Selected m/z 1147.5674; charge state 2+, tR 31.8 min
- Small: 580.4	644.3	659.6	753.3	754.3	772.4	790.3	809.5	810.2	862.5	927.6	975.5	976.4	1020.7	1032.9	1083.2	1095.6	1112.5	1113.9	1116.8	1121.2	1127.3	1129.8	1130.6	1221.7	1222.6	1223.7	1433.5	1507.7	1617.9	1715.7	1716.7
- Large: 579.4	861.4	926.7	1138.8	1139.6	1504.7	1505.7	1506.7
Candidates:
  ETPDSFIPGQFVN[Deamidated]PANPAVHR | speculative
  ETPDSFIPGQ[Deamidated]FVNPANPAVHR | speculative
  ETPDSFIPGQFVNPAN[Deamidated]PAVHR | speculative
Positional isomers that this scan does not fully resolve.
Assigned peaks (first sequence): {"y5": 579.4, "y14^2": 753.3, "b7": 790.3, "y15^2": 809.5, "y8": 861.4, "y8 13C": 862.5, "y17^2": 926.7, "y9": 976.4, "y19^2": 1032.9, "y20^2": 1083.2, "precursor-H2O^2": 1138.8, "b13": 1433.5, "y14": 1504.7, "y14 13C": 1505.7, "y15": 1617.9, "b16": 1715.7, "b16 13C": 1716.7}

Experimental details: The biological source of the sample is Eubacterium limosum. For digestion, trypsin was used. The spectra were recorded on Orbitrap Fusion. Expect fragment mass errors of up to 0.5 m/z.